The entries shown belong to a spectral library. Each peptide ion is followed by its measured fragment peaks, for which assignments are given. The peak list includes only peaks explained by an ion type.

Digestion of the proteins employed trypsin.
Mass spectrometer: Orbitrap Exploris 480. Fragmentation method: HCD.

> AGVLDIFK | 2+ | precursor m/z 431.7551
120.0805 20 Imm-F
129.0657 28 b2
129.1020 44 y1-18
130.0861 11 y1-17
147.1128 29 y1
157.0972 11 int GV
185.1649 18 int VL-28
200.1393 3 a3
201.1233 8 int LD-28
213.1595 7 int VL
228.1340 20 b3
229.1170 15 int LD
233.1650 4 int IF-28
261.1589 3 int IF
270.1815 5 int GVL
276.1685 8 y2-18
294.1805 65 y2
313.2215 1 a4
318.1904 3 y5^2
328.1872 13 int VLD
341.2196 1 b4
342.2021 20 int LDI
367.7264 3 y6^2
376.1886 5 int DIF
385.2086 19 int GVLD
407.2646 24 y3
441.2734 3 int VLDI
489.2664 2 int LDIF
504.2854 2 y4-18
505.2697 2 y4-17
522.2921 44 y4
617.3618 3 y5-18
635.3753 100 y5
734.4459 21 y6
791.4644 48 y7
Confidence in the match: 0.99

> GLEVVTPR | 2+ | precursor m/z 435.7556
143.1180 100 a2
158.0927 3 y1-17
171.1128 51 b2
175.1190 18 y1
255.1452 16 y2-17
272.1717 22 y2
300.1548 18 b3
356.1958 5 y3-17
373.2197 22 y3
426.7512 4 precursor-18^2
472.2878 54 y4
571.3564 52 y5
682.3867 8 y6-18
700.3982 50 y6
Confidence in the match: 0.99

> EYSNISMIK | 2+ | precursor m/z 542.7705
129.1022 23 y1-18
130.0862 31 y1-17
136.0759 95 Imm-Y
147.1129 70 y1
174.0876 5 int SN-28
184.0719 4 int SN-18
191.0854 3 int SM-28
200.1403 6 int NI-28
201.1237 5 int IS
202.0831 43 int SN
219.0805 15 int SM
228.1350 8 int NI
242.1880 6 y2-18
251.1026 2 int YS
260.1969 42 y2
265.1181 100 a2
275.1029 24 b2-18
293.1112 9 b2
297.1573 6 int SNI-18
314.1517 10 int ISM-18
315.1675 7 int SNI
332.1648 7 int ISM
362.1337 15 b3-18
391.2371 22 y3
402.1994 7 int SNIS
476.1750 10 b4-18
478.2695 83 y4
573.3427 2 y5-18
589.2640 8 b5-18
591.3536 35 y5
705.3933 23 y6
775.4039 13 y7-17
792.4285 71 y7
955.4988 5 y8
Confidence in the match: 0.99

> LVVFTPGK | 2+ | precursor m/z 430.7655
120.0810 6 Imm-F
129.1020 27 y1-18
130.0862 22 y1-17
147.1129 46 y1
185.1650 100 a2
204.1341 7 y2
213.1594 33 b2
301.1873 94 y3
348.1897 6 int VFT
402.2357 20 y4
549.3079 12 y5
630.3654 8 y6-18
648.3748 37 y6
714.4186 37 b7
747.4399 9 y7
Confidence in the match: 0.99

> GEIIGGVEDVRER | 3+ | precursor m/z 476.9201
159.0764 18 a2
175.1190 24 y1
187.0710 25 b2
214.1192 4 int GGV
228.1344 4 int IGG
272.1624 4 a3
280.1688 28 y4^2
300.1552 19 b3
304.1647 6 y2
337.6844 6 y5^2
480.2492 11 y8^2
508.7593 100 y9^2
542.3030 4 y4-17
559.3336 4 y4
565.3003 81 y10^2
621.8439 23 y11^2
657.3287 4 y5-17
786.3766 8 y6-17
999.4879 8 y9-17
1016.5100 5 y9
Confidence in the match: 0.99